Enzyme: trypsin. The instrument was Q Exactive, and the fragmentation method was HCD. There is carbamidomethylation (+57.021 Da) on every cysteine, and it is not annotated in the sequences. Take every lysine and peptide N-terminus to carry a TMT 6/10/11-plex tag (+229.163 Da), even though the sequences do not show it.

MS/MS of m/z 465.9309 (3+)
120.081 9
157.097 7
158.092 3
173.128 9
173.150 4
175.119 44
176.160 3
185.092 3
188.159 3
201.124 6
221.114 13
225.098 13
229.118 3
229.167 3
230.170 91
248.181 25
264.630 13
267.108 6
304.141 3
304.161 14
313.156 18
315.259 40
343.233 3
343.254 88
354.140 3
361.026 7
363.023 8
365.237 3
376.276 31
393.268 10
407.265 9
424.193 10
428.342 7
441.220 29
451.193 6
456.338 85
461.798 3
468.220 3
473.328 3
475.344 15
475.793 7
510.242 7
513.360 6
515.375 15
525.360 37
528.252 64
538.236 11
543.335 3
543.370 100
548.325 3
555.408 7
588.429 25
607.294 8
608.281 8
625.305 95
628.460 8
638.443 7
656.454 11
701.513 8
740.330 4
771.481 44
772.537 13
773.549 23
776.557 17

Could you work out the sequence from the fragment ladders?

At charge 3+, a precursor m/z of 465.9309 gives a neutral mass of 1394.771 Da.

y ions read from the C-terminal end; the starting point is water plus a proton (19.018):
y1 175.119: +156.101 = R
y2 304.161: +129.042 = E
y3 441.220: +137.059 = H
y4 528.252: +87.032 = S
y5 625.305: +97.053 = P
y6 740.330: +115.025 = D
The last y ion falls 655.45 short of MH+, which corresponds to unidentified residues

The b-ion series, read from the N-terminus, with a start of 1.007 (one proton):
b1 343.254: +342.247 = L/I with the terminal +229.16
b2 456.338: +113.084 = L/I
b3 543.370: +87.032 = S
b4 656.454: +113.084 = L/I
b5 771.481: +115.027 = D

Peptide match LLSLDPSHER; calc. mass 1394.772 Da. Telling L from I takes more than these masses.

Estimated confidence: 0.99
Fragment ions:
mz,ion
157.097,internal PS-CO
158.092,y1-NH3
173.128,internal LS-CO
175.119,y1
185.092,internal PS
201.124,internal LS
221.114,y3(2+)
225.098,internal SH
229.118,internal LD
230.170,cleaved tag
264.630,y4(2+)
267.108,internal HE
304.161,y2
313.156,y5(2+)
315.259,a1
343.254,b1
354.140,internal SHE
424.193,y3-NH3
428.342,a2
441.220,y3
451.193,internal PSHE
456.338,b2
510.242,y4-H2O
515.375,a3
525.360,b3-H2O
528.252,y4
543.370,b3
607.294,y5-H2O
608.281,y5-NH3
625.305,y5
628.460,a4
638.443,b4-H2O
656.454,b4
740.330,y6
771.481,b5